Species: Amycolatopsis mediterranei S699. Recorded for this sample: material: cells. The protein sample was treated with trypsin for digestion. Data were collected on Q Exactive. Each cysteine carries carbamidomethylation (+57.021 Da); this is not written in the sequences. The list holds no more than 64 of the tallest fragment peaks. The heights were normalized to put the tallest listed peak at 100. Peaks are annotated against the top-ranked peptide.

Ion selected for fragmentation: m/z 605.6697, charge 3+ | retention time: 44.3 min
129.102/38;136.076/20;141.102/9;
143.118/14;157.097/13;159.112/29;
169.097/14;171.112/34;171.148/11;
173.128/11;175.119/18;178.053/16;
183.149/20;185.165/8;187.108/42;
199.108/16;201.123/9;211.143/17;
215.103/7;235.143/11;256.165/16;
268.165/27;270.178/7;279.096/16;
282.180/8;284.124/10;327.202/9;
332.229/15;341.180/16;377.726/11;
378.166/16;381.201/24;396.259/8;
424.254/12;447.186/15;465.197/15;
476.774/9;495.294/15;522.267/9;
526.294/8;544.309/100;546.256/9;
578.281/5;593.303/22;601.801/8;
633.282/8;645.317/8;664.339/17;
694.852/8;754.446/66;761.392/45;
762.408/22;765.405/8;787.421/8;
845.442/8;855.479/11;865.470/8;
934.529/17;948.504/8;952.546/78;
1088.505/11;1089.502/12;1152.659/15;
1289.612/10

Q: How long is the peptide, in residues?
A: 17 amino acid residues.

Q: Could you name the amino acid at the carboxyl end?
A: Lysine, symbol K.

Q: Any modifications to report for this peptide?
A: Modifications to report: none.

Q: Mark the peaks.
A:
332.23  y3
544.31  y5
754.45  y7
377.73  y7(2+)
952.55  y9
476.77  y9(2+)
1152.66  y11
765.41  y14(2+)
187.11  b2
129.10  y1-H2O
526.29  y5-H2O
934.53  y9-H2O
169.10  b2-H2O
268.17  b3-H2O
546.26  b5-H2O
645.32  b6-H2O
845.44  b8-H2O
159.11  a2
171.11  PT-CO internal
173.13  SL-CO internal
183.15  LP-CO internal
199.11  PT internal
201.12  SL internal
211.14  LP internal
215.10  DV internal
279.10  YD internal
341.18  PDK internal
378.17  VYD internal
465.20  SVYD internal
136.08  Y immonium

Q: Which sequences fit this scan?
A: VSVYDVSLPTPIPDKGK
Match probability: 99%

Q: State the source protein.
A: Phosphoribosylaminoimidazole-succinocarboxamide synthase (purC, A0A9R0NU59), residues 28 to 44.

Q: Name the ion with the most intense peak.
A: m/z: 544.309 | Ion: y5 | Description: the last 5 residues (PDKGK), charge 1+

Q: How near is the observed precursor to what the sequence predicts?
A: m/z (calc) = 605.6681; error = +2.6 ppm.

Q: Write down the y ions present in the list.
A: y3, y5, y7, y9, y11 and y14.